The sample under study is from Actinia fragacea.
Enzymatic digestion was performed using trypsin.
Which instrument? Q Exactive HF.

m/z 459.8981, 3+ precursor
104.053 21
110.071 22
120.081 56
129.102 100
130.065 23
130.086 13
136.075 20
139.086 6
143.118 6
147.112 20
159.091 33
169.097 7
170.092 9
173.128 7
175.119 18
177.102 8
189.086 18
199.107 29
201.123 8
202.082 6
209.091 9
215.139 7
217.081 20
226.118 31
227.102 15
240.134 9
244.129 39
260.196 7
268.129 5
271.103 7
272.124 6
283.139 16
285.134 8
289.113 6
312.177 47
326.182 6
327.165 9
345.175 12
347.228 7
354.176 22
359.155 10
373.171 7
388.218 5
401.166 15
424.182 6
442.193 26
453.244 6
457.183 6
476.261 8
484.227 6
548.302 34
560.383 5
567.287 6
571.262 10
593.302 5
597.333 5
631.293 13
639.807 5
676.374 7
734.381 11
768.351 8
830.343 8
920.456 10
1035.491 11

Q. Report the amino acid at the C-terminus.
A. K, that is, lysine.

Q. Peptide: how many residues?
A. It has 11 residues.

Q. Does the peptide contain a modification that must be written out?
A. No, there is none to report.

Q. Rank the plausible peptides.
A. VDKDWWSNSLK
Confidence in the match: high

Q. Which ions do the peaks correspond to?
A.
y1	147.11
y2	260.20
y3	347.23
y5	548.30
y6	734.38
y7	920.46
y8	1035.49
y10^2	639.81
y1-H2O	129.10
y1-NH3	130.09
y10-NH3^2	631.29
Imm-W	159.09

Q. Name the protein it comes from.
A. Uncharacterized protein LOC116290940 isoform X2 (LOC116290940, A0A6P8HMQ2, Actinia tenebrosa), residues 837 to 847.

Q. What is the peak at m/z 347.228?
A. m/z 347.228 is labelled y3, which refers to the last 3 residues (SLK), charge 1+.